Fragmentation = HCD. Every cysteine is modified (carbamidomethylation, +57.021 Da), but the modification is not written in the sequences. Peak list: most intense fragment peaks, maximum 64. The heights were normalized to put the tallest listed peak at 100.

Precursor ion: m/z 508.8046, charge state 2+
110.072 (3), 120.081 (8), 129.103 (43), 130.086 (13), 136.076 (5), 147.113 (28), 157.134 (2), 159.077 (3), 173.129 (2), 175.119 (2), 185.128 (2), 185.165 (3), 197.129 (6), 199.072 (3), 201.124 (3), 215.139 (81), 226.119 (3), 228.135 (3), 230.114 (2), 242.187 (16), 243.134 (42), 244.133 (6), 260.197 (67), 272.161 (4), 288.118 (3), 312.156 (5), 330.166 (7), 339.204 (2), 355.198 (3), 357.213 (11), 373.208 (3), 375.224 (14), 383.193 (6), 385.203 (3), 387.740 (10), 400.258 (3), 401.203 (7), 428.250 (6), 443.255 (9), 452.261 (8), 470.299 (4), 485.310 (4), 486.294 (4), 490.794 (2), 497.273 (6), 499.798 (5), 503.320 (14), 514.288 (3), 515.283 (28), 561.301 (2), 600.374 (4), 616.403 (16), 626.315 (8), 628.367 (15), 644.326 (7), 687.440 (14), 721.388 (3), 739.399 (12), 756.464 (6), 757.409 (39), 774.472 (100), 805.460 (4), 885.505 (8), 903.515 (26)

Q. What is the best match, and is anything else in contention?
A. LESALKDLK
Assignment confidence: very strong

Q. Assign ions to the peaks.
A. 147.113: y1, 260.197: y2, 375.224: y3, 503.320: y4, 616.403: y5, 687.440: y6, 774.472: y7, 387.740: y7++, 903.515: y8, 452.261: y8++, 243.134: b2, 330.166: b3, 401.203: b4, 514.288: b5, 757.409: b7, 129.103: y1-H2O, 130.086: y1-NH3, 242.187: y2-H2O, 357.213: y3-H2O, 485.310: y4-H2O, 486.294: y4-NH3, 756.464: y7-H2O, 885.505: y8-H2O, 443.255: y8-H2O++, 312.156: b3-H2O, 383.193: b4-H2O, 739.399: b7-H2O, 215.139: a2, 373.208: a4, 499.798: prec-H2O++, 157.134: internal-AL-CO, 159.077: internal-SA, 185.128: internal-AL, 272.161: internal-SAL, 288.118: internal-ESA, 400.258: internal-SALK, 428.250: internal-ALKD, 470.299: internal-LKDL

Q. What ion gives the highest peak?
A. The peak at m/z 774.472 is the ion y7, which here means the last 7 residues (SALKDLK), charge 1+.

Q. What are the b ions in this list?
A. b2, b3, b4, b5 and b7.

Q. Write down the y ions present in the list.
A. y1, y2, y3, y4, y5, y6, y7 and y8.